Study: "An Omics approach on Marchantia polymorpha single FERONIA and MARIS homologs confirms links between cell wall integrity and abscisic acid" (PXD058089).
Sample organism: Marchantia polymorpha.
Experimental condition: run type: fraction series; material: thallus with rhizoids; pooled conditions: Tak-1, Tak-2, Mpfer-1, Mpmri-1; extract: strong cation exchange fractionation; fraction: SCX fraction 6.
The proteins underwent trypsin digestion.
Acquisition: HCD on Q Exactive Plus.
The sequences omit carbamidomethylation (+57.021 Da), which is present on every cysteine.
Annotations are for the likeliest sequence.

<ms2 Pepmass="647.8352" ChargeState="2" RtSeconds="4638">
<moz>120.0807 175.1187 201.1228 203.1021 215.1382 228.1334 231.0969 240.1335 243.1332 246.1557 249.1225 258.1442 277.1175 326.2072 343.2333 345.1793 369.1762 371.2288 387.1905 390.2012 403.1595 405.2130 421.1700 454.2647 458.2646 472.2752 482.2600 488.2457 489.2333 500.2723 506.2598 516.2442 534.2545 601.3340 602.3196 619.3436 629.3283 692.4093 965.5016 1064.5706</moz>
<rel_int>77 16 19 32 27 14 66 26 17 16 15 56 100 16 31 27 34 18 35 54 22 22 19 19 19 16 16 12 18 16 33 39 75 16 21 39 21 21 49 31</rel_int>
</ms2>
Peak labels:
m/z 175.1187: y1 +R
m/z 692.4093: y6
m/z 965.5016: y9 +GSE
m/z 1064.5706: y10 +V
m/z 231.0969: b2 +TE
m/z 387.1905: b4 +VG
m/z 369.1762: b4-H2O
m/z 203.1021: a2
m/z 371.2288: int(GLLS)
m/z 120.0807: imm F
Ranking:
- TEVGSEGLLSFR - 0.90
Mods: none
Calculated monoisotopic mass: 1293.6565 Da
Error: -0.5 ppm